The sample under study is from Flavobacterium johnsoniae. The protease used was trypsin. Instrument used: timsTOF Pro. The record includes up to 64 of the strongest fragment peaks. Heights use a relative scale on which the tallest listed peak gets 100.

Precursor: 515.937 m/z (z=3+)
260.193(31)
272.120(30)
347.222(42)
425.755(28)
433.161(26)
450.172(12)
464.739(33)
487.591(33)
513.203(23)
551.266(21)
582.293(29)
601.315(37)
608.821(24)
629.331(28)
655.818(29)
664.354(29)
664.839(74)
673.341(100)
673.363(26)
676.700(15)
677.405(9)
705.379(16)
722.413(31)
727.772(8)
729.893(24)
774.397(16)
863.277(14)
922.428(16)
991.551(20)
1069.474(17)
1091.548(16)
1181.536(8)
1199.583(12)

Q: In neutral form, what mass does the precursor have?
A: Computed: 1544.789 Da. Method: (m/z − 1.00728) × 3.

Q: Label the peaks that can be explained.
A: 260.19 = y2 +LK; 722.41 = y6; 425.76 = y7(2+) +K; 608.82 = y10(2+) +DNH; 673.34 = y11(2+) +E; 729.89 = y12(2+) +I; 1199.58 = b10; 705.38 = y6-NH3; 664.84 = y11-NH3(2+); 1181.54 = b10-H2O

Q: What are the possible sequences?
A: SIEDNHKIDFSLK [99%]

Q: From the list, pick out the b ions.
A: b10.